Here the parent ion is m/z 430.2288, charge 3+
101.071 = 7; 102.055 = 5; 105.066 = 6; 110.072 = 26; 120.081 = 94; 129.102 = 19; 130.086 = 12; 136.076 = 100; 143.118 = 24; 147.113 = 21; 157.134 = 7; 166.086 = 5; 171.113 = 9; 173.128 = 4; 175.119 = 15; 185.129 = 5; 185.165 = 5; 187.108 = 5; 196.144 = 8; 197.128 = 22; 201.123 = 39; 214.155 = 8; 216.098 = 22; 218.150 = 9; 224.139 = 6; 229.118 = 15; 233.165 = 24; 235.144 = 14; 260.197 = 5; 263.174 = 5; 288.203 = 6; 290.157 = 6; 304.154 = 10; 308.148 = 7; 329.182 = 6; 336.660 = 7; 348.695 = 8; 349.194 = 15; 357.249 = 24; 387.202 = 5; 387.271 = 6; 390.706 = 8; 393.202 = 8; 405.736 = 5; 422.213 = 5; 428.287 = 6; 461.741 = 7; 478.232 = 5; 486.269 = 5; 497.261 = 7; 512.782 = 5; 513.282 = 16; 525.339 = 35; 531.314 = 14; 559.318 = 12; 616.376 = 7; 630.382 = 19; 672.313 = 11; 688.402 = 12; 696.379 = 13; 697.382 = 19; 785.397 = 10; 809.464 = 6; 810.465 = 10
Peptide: QLYVLGHEAMK
Posterior probability: 99%
Explained intensity: 33%
Measured neutral mass: 1287.665 Da
Stretches of unproven order: Q1-V4, A9-M10
Annotation:
101.07,a1
102.06,immonium E
110.07,immonium H
129.10,y1-H2O
130.09,y1-NH3
136.08,immonium Y
147.11,y1
214.16,a2
224.14,b2-H2O
308.15,y5(2+)
336.66,y6(2+)
349.19,y3
387.20,b3-H2O
393.20,y7(2+)
461.74,b8-H2O(2+)
478.23,y4
486.27,b4-H2O
497.26,b9-H2O(2+)
672.31,y6
785.40,y7

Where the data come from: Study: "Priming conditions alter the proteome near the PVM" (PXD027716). Sample species: Mus musculus. Conditions of this sample: strain: T. gondii ME49 expressing GFP and luciferase; material: bone marrow-derived dendritic cells; treatment: Toxoplasma gondii infection; time: 2 h post-infection. Digestion: trypsin. The peptide ions were fragmented by HCD; the mass spectrometer was Q Exactive HF.